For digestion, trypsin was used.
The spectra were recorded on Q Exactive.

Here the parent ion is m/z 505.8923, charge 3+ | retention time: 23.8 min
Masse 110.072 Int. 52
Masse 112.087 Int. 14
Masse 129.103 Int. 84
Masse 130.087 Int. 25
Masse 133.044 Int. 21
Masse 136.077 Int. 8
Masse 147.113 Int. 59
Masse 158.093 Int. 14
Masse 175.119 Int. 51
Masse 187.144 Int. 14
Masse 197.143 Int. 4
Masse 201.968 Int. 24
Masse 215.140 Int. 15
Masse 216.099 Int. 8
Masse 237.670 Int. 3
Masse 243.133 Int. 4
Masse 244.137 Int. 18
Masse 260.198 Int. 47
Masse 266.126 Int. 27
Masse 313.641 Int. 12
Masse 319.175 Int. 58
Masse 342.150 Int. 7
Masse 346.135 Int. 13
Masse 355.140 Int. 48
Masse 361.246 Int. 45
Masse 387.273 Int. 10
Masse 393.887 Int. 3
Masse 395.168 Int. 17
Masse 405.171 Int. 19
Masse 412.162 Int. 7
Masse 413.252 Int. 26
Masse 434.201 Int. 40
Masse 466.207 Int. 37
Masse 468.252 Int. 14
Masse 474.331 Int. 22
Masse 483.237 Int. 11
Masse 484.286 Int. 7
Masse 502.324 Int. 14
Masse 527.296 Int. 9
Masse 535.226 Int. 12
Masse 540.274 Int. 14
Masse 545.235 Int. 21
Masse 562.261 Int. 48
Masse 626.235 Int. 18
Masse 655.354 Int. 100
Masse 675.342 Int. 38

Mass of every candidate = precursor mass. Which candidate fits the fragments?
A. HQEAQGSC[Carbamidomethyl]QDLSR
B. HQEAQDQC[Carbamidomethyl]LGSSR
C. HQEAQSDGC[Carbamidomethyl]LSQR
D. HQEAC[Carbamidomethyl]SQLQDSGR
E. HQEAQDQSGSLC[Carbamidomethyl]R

D fits best.

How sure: 0.99
Ion assignments: 175.119 (y1 +R); 319.175 (y3 +SG); 434.201 (y4 +D); 562.261 (y5 +Q); 675.342 (y6 +L); 266.126 (b2 +HQ); 395.168 (b3 +E); 466.207 (b4 +A); 626.235 (b5 +C[Carbamidomethyl]); 158.093 (y1-NH3); 545.235 (y5-NH3); 412.162 (b7-H2O^2+); 110.072 (immonium H); 112.087 (immonium R-NH3); 133.044 (immonium C(cam))